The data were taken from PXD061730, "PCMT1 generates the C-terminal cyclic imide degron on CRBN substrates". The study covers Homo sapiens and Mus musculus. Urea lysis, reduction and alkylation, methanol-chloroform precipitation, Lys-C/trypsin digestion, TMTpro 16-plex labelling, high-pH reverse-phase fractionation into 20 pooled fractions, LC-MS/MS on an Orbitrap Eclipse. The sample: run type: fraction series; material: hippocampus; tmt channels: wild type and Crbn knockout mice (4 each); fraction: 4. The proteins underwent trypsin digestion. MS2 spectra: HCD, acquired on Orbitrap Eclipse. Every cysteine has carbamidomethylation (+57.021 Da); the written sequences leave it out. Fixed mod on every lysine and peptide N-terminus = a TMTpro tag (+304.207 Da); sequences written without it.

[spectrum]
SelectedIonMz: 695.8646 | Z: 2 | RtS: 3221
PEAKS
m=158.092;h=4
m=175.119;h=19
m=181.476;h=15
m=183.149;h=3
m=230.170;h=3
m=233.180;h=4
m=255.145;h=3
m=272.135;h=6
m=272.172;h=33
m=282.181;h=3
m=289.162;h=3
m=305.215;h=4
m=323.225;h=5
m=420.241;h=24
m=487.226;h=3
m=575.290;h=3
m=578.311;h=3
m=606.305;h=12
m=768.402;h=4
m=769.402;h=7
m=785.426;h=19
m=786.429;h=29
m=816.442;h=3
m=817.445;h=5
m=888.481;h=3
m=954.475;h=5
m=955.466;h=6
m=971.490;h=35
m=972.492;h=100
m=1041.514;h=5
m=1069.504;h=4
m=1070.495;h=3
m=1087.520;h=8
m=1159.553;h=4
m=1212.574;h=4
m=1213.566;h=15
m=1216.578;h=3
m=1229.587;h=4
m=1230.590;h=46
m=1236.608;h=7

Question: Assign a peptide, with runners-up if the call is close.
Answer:
  N[+0.9840]GEPLASQNR [almost certain]

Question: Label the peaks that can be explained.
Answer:
971.490  y9
420.241  b1
785.426  y7
175.119  y1
606.305  b3
272.135  y2-17
305.215  tag ion
158.092  y1-17
768.402  y7-17
816.442  b5
575.290  y5
282.181  internal PLA
487.226  y4-17
578.311  a3
289.162  y2

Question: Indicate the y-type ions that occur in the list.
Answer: y1, y2, y5, y7 and y9.

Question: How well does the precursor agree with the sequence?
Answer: Theoretical m/z = 695.8659, thus error = -1.9 ppm.

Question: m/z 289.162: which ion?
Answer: m/z 289.162 is due to y2, that is, the last 2 residues (NR), charge 1+.

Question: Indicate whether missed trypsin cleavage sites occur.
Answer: None.